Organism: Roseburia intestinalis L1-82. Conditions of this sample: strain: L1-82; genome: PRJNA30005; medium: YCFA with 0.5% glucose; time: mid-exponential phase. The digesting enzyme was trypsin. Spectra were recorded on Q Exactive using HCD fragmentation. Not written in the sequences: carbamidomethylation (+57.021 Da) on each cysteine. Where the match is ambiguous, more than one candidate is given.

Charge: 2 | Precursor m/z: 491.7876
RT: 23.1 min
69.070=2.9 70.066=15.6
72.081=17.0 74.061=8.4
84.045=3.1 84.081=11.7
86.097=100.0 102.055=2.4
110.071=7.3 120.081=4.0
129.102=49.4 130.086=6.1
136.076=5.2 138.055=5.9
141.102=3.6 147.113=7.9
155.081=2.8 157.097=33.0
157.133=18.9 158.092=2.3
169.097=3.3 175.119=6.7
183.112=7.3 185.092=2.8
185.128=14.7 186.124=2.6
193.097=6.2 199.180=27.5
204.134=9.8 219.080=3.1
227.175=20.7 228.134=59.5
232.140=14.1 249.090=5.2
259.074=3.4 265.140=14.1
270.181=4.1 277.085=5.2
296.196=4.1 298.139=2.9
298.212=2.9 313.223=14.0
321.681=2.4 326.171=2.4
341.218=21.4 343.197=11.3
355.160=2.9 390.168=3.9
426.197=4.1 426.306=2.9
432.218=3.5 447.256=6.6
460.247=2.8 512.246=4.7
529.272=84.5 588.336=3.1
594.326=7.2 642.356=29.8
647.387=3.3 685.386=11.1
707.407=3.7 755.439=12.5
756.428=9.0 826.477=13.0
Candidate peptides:
1) GVAIIPAEGR	secure, 99%
PTMs: none
Formula: C43H75N13O13
Calculated monoisotopic mass: 981.5607 Da
Precursor mass error: -0.1 ppm
Cleavages seen: 7 of 9
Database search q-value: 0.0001
Order taken from the database: G1-V2, A7-E8
Annotation:
imm(P) 70.066
imm(V) 72.081
imm(E-H2O) 84.045
imm(L/I) 86.097
imm(E) 102.055
a2 129.102
int. PA-CO 141.102
b2 157.097
int. AI-CO 157.133
y1-NH3 158.092
int. PA 169.097
y1 175.119
int. AI 185.128
int. II-CO 199.180
int. II 227.175
b3 228.134
y2 232.140
y5^2+ 265.140
int. PAE 298.139
int. AII 298.212
a4 313.223
y6^2+ 321.681
b4 341.218
int. PAEG 355.160
y4 432.218
y5-NH3 512.246
y5 529.272
y6 642.356
y7 755.439
y8 826.477
Apparently also in the isolation window: M(ox)ELFGSVGK, 2+, precursor 492.25. Ions: y1 147.113, y2 204.134, b2 277.085, b3 390.168, y5 447.256, y6 594.326, y7 707.407